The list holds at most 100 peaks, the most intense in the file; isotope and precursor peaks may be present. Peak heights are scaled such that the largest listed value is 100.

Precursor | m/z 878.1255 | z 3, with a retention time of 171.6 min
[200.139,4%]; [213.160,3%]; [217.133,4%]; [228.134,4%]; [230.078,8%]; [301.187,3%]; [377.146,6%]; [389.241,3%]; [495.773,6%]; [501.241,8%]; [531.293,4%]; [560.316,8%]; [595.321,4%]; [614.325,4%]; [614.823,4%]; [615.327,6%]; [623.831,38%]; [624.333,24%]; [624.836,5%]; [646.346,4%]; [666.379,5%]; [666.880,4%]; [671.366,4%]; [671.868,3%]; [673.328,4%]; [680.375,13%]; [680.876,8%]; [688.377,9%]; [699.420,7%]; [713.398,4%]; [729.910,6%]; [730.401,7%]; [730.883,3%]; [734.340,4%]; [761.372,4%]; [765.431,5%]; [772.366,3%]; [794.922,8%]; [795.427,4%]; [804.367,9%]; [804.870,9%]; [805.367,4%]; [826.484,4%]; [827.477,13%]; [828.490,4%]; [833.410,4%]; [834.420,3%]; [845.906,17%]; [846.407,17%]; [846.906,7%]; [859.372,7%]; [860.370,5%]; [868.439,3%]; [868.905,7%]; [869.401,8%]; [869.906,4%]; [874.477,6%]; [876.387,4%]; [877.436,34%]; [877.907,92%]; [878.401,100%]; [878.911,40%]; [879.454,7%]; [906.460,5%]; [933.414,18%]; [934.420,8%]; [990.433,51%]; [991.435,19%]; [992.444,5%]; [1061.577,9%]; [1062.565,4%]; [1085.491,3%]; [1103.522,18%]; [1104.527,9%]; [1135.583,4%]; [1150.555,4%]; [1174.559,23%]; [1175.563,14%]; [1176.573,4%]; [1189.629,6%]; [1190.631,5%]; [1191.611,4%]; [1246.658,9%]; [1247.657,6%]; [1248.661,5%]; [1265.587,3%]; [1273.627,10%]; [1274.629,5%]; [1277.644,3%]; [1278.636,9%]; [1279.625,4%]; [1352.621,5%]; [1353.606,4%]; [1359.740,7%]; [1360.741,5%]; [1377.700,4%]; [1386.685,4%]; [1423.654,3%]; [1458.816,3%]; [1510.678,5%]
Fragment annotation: 389.24: y(3) +LEK | 646.35: y(5) +EQ | 761.37: y(6) +D | 876.39: y(7) +D | 933.41: y(8) +G | 990.43: y(9) +G | 1103.52: y(10) +L | 1174.56: y(11) +A | 1273.63: y(12) +V | 699.42: b(7) | 827.48: b(8) +Q | 495.77: b(9) 2+ +Y | 1061.58: b(10) +A | 531.29: b(10) 2+ | 1189.63: b(11) +Q | 595.32: b(11) 2+ | 1246.66: b(12) +G | 623.83: b(12) 2+ | 1359.74: b(13) +L | 680.38: b(13) 2+ | 1458.82: b(14) +V | 729.91: b(14) 2+ | 765.43: b(15) 2+ +A | 859.37: y(7)-NH3 | 614.82: b(12)-H2O 2+ | 615.33: b(12)-NH3 2+ | 671.37: b(13)-H2O 2+ | 200.14: int VQ-CO | 213.16: int LV | 228.13: int VQ | 230.08: int GGD | 624.33: b(12) 2+ iso1 | 624.84: b(12) 2+ iso2 | 671.87: b(13)-H2O 2+ iso1 | 680.88: b(13) 2+ iso1 | 860.37: y(7)-NH3 iso1 | 934.42: y(8) iso1 | 991.44: y(9) iso1 | 992.44: y(9) iso2 | 1104.53: y(10) iso1 | 1175.56: y(11) iso1 | 1176.57: y(11) iso2 | 1190.63: b(11) iso1 | 1247.66: b(12) iso1 | 1248.66: b(12) iso2 | 1274.63: y(12) iso1 | 1360.74: b(13) iso1
Best match: RALTTGVQYAQGLVALGGDDEQLEK
Reliability: very high
PTMs: none | Calculated mass: 2631.3504 Da | Precursor error: +1.6 ppm | Bond coverage: 15 of 24 | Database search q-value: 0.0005 | Measured neutral mass: 2631.355 Da | Termini: one end was not made by the enzyme | Order not fixed by the main ion series: R1-V7, E21-Q22, L23-K25

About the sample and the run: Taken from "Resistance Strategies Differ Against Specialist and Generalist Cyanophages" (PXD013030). Sample conditions: organism: Synechococcus; treatment: cyanophage infection. Peptides were generated by digestion with trypsin. The spectra come from Q Exactive, and fragmentation was by HCD.